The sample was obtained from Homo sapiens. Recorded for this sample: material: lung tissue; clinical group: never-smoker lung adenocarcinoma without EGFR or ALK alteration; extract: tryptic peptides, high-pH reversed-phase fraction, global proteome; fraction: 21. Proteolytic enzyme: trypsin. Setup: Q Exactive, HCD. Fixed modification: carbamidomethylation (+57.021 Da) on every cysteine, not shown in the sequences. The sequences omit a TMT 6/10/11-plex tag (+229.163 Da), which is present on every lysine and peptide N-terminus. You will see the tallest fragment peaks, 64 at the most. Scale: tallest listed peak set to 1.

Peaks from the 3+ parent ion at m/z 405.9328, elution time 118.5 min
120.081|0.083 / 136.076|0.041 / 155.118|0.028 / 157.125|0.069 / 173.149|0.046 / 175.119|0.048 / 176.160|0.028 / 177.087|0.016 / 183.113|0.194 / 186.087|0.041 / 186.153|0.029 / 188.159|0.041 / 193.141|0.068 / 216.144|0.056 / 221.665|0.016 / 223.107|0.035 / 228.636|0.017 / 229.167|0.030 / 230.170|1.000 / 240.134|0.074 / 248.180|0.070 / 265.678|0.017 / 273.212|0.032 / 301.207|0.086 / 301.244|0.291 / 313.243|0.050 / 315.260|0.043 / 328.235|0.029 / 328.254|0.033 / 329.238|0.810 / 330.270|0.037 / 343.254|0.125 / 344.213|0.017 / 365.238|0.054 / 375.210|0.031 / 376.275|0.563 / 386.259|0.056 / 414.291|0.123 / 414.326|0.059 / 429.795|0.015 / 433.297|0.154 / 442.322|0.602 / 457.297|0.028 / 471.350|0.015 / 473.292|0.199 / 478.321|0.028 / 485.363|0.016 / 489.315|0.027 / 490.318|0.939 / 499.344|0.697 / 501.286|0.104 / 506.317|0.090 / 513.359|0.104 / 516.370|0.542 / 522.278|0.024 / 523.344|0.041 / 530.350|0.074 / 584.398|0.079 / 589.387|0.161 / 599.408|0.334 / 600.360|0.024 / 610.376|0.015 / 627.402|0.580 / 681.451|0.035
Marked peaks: {"y1 +K": 376.275, "y2 +N": 490.318, "y3 +V": 589.387, "b1 +V": 329.238, "b2 +L": 442.322, "b3 +G": 499.344, "b4 +Q": 627.402, "y2-NH3": 473.292, "b4-NH3": 610.376, "a1": 301.244, "a2": 414.326, "a3": 471.350, "a4": 599.408, "internal GQ": 186.087, "tag ion": 230.170}
Leading candidate: VLGQVNK
Estimated probability: 99%
Next best: none
Mods: only the fixed ones | Formula: C49[13C]8H100N12[15N]2O14 | Theoretical neutral mass: 1214.7753 Da | Precursor mass error: +1.1 ppm | Explained intensity: 67% | Backbone bonds with an ion: 6 of 6 | Organism: Homo sapiens